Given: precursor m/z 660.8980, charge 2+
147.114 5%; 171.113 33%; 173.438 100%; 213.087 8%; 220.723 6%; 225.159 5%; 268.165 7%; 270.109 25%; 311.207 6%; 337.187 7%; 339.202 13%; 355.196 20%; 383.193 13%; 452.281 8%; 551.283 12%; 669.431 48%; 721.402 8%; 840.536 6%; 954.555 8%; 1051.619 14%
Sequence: VAVPDGLPAVAIAK (fairly confident)
Elemental formula: C61H105N15O17
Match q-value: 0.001
Source protein: ABC-type transport system,nitrate/sulfonate/taurine extracellular solute-binding protein (CD630_09990, Q18AJ9)
Observed mass: 1319.781 Da
Explained peaks:
147.11 y(1)
171.11 b(2)
268.17 int(AVP)
270.11 int(PDG)
339.20 int(GLPA)
383.19 int(AVPD)
551.28 int(PDGLPA)
669.43 y(7)
954.56 y(10)
1051.62 y(11)

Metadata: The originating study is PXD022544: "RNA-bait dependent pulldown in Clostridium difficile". The sample material stems from Clostridioides difficile 630. Sample details: strain: 630; material: cell lysate; extract: RNA-bait pull-down eluate (streptavidin beads). Proteins were proteolysed with trypsin. Fragmentation by HCD; spectra measured on Orbitrap Fusion.